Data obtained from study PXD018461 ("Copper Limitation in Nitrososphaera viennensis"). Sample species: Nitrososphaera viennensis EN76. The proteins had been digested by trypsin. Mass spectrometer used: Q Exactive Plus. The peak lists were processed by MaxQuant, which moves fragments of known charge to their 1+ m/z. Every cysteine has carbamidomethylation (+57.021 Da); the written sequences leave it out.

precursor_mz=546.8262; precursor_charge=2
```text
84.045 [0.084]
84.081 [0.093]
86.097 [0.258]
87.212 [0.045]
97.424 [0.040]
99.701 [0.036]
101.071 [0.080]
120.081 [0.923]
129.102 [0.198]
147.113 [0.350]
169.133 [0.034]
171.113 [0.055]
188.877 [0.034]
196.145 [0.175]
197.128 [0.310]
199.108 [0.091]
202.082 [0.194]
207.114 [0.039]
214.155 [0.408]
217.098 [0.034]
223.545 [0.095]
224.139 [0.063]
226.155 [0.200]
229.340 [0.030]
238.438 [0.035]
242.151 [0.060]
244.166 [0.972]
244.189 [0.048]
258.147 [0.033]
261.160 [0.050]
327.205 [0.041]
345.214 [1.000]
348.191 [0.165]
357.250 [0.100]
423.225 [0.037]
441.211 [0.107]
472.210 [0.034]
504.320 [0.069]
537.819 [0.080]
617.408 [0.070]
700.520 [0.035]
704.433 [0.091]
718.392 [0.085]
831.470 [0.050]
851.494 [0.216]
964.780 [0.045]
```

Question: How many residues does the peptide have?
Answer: Residues: 9.

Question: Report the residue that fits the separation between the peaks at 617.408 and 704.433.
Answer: Gap: 87.025 | Match: serine (S) | Residue mass: 87.032

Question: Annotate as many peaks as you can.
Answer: 147.113 = y1 +K, 244.166 = y2 +P, 357.250 = y3 +L, 504.320 = y4 +F, 617.408 = y5 +L, 704.433 = y6 +S, 851.494 = y7 +F, 242.151 = b2 +QL, 129.102 = y1-H2O, 226.155 = y2-H2O, 224.139 = b2-H2O, 718.392 = b6-H2O, 831.470 = b7-H2O, 101.071 = a1, 214.155 = a2, 537.819 = precursor-H2O²⁺, 261.160 = int LF, 348.191 = int LFS, 84.045 = Q-NH3 immonium, 84.081 = K-NH3 immonium, 86.097 = L/I immonium, 120.081 = F immonium

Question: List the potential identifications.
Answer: QLFSLFLPK
Assignment confidence: 99%

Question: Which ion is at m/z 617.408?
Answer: The peak at m/z 617.408 is y5: the last 5 residues (LFLPK), charge 1+.

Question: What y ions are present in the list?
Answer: y1, y2, y3, y4, y5, y6 and y7.

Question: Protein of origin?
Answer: Multifunctional fusion protein (rpoA, A0A060HJ87), residues 607 to 615.